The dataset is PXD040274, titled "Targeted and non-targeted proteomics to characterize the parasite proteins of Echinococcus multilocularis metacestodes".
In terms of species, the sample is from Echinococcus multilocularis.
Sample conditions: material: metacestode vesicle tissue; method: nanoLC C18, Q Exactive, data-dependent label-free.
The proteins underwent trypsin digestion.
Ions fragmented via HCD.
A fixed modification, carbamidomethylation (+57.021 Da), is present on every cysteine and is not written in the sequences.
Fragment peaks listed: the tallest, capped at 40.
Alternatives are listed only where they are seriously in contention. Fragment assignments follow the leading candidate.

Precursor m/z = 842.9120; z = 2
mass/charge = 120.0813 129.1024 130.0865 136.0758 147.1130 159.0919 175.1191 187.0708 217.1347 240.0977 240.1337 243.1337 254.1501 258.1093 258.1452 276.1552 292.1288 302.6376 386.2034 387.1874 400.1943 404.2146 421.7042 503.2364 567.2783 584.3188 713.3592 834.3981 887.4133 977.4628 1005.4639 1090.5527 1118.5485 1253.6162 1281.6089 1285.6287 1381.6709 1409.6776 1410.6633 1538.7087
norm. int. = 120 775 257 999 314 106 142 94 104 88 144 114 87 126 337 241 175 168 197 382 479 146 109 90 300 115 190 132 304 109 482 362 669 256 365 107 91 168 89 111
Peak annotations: immonium Y = 136.0758; y1-H2O = 129.1024; b10 = 1118.5485; b9 = 1005.4639; b4 = 400.1943; y3-NH3 = 387.1874; b11 = 1281.6089; a10 = 1090.5527; y2-H2O = 258.1452; y1 = 147.1130; y4 = 567.2783; y1-NH3 = 130.0865; a11 = 1253.6162; y2 = 276.1552; y3-H2O = 386.2034; b7 = 713.3592; internal YQ = 292.1288; b12 = 1409.6776; y3 = 404.2146; precursor-NH3²⁺ = 834.3981; internal QE = 258.1093; b6 = 584.3188; internal LE = 243.1337; b13 = 1538.7087; b8²⁺ = 421.7042; y10 = 1285.6287; internal AD = 187.0708; a12 = 1381.6709; b9²⁺ = 503.2364; internal QE-H2O = 240.0977
Candidate: RGADALEEYLYQEK, 99%
Modified residues: none
Chemical formula: C74H113N19O26
Theoretical neutral mass: 1683.8104 Da
Precursor error: -0.6 ppm
Matched intensity: 86%
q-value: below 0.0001
Precursor neutral mass: 1683.809 Da
Order not shown by the fragments: R1-D4, A5-L6